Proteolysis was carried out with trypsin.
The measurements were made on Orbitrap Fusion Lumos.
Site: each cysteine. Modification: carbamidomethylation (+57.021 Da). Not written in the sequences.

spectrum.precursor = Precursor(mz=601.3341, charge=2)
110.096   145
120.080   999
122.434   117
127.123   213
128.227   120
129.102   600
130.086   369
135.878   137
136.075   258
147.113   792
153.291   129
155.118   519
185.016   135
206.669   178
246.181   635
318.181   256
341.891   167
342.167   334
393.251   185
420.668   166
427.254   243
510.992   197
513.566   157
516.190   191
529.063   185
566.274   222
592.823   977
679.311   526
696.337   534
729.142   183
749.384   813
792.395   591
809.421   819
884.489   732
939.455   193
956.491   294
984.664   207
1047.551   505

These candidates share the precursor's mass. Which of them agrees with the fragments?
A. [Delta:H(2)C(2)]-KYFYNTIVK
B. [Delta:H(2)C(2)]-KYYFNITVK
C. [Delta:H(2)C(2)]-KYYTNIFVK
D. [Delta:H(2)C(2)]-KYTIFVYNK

Selected: C, [Delta:H(2)C(2)]-KYYTNIFVK. Series b and y, matched ions: 7 for A, 7 for B, 10 for C and 5 for D.

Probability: 0.90
Ion assignments: 147.113 y1, 246.181 y2, 393.251 y3, 884.489 y7, 1047.551 y8, 155.118 b1, 318.181 b2, 696.337 b5, 809.421 b6, 956.491 b7, 129.102 y1-H2O, 130.086 y1-NH3, 679.311 b5-NH3, 792.395 b6-NH3, 939.455 b7-NH3, 127.123 a1, 592.823 precursor-NH3^2, 120.080 F immonium, 136.075 Y immonium